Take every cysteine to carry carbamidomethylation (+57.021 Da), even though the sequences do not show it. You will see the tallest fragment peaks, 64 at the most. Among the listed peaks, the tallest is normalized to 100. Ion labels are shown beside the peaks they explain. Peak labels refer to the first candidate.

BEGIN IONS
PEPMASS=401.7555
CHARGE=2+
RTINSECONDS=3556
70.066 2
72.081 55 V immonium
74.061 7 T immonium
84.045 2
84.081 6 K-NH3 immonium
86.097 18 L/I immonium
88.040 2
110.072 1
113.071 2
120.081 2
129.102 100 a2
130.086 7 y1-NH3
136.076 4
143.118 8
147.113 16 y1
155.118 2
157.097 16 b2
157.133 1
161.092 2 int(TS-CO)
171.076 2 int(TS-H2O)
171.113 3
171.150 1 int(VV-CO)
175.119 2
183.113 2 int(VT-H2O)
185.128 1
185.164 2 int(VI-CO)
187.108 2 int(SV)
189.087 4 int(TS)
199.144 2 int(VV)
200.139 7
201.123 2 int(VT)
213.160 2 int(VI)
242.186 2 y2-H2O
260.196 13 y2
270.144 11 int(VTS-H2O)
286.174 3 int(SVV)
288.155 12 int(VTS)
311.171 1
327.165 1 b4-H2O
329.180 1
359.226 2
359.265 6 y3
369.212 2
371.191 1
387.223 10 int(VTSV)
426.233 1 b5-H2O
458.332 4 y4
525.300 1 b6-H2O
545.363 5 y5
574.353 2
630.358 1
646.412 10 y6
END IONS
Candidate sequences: {"GVTSVVIK": 0.99}
PTMs: none; Formula: C36H67N9O11; Calculated mass: 801.4960 Da; Precursor error: +0.6 ppm; Explained intensity: 86%; Backbone bonds with an ion: 6 of 7; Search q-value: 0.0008; Observed mass: 801.496 Da

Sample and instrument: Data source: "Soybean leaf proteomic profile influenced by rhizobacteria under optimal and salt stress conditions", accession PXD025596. Biological source: Glycine max. The sample: material: leaf; setting: growth chamber, vermiculite; time: 28 days after planting. Proteolysis was carried out with trypsin. Instrument for these spectra: Q Exactive HF.